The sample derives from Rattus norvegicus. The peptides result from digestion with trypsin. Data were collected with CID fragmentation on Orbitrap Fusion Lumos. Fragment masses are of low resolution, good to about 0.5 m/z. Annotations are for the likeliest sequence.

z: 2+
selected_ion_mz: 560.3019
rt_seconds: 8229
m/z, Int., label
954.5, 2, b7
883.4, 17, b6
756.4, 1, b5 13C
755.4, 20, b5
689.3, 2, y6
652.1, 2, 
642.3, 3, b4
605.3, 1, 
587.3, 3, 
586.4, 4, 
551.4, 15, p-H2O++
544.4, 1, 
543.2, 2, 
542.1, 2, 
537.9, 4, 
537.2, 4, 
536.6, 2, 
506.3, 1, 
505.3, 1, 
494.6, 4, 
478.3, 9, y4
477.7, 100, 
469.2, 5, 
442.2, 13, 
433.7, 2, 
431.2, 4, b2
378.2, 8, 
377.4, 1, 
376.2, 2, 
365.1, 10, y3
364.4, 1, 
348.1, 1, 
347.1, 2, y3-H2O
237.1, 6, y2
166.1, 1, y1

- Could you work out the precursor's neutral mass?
  Evaluating 2 × (m/z − 1.00728) gives 1118.589 Da.

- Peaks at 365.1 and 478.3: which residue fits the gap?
  A gap of 113.2 fits leucine or isoleucine (L/I), residue mass 113.1.

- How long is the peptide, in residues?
  8 residues long.

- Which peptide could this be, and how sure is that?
  [TMT6plex]-SNPNIQAF
Reliability: very high